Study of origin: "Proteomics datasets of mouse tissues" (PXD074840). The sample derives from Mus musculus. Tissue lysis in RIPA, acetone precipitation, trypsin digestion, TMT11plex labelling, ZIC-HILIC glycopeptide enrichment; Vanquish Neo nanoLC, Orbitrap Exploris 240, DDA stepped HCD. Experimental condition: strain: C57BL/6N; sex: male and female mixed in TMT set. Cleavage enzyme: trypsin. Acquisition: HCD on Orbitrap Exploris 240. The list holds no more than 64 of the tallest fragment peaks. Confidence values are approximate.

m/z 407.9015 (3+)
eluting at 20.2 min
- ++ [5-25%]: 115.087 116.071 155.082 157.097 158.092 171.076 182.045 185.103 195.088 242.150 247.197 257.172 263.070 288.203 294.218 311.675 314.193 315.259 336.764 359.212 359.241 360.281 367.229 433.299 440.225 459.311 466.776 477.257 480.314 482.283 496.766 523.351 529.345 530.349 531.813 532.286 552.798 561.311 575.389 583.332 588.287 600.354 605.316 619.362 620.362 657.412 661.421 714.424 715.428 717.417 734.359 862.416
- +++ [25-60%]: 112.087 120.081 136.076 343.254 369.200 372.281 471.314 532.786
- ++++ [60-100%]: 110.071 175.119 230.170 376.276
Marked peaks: 175.12 -> y1 +R; 311.68 -> y4++ +QYR; 440.23 -> y6++ +QE; 343.25 -> b1 +[+229.1629]-I; 471.31 -> b2 +Q; 600.35 -> b3 +E; 158.09 -> y1-NH3; 314.19 -> y2-NH3; 477.26 -> y3-NH3; 605.32 -> y4-NH3; 734.36 -> y5-NH3; 862.42 -> y6-NH3; 583.33 -> b3-NH3; 315.26 -> a1; 112.09 -> immonium R-NH3; 136.08 -> immonium Y; 230.17 -> intact tag
Peptide: [+229.1629]-IQEQYRR [very likely, 95%]
Mods: a TMT 6/10/11-plex tag on the N-terminus; Chemical formula: C50[13C]4H89N16[15N]O15; Mass error: -0.2 ppm; Bonds covered: 4 of 6; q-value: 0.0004; Protein: Ferrochelatase, mitochondrial (Fech, P22315); Residues: 118-124; Species: Mus musculus